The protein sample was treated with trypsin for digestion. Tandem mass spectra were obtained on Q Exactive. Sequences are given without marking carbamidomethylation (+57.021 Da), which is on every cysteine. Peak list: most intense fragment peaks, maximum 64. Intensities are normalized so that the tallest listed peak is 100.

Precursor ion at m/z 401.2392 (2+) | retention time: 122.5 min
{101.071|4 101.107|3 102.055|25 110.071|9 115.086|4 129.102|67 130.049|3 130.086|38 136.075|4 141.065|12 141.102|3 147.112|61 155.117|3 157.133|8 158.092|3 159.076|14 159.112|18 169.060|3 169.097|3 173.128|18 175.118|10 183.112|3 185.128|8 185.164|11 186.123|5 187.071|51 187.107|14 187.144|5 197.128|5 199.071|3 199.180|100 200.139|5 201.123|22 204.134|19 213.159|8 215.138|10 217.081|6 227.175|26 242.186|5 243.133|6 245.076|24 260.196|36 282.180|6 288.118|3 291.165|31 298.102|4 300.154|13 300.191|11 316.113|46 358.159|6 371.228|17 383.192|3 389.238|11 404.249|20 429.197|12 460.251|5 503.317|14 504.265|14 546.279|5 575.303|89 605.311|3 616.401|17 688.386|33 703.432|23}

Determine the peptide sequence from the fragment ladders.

The precursor at m/z 401.2392, charge 2+, has a neutral mass of 800.464 Da.

y-ion ladder, read starting at the C-terminus, from H2O plus a proton (19.018):
y1 147.112: +128.094 = K
y2 260.196: +113.084 = L/I
y3 389.238: +129.042 = E
y4 504.265: +115.027 = D
y5 575.303: +71.038 = A
y6 688.386: +113.083 = L/I
Delta mass, final y ion to intact peptide (MH+): 113.09 = L/I

The sequence assigned to this spectrum is LLADELK, and its computed mass is 800.464 Da. The masses do not tell L from I, so that choice is not read from the ladders.

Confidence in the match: 99%
Identified fragments: imm. K (101.11), imm. E (102.06), y1-H2O (129.10), y1-NH3 (130.09), y1 (147.11), a2 (199.18), b2 (227.18), y2-H2O (242.19), y2 (260.20), int(ADE-H2O) (298.10), int(LAD) (300.15), int(ADE) (316.11), int(DEL) (358.16), y3-H2O (371.23), y3 (389.24), int(LADE) (429.20), y4 (504.27), y5 (575.30), y6 (688.39)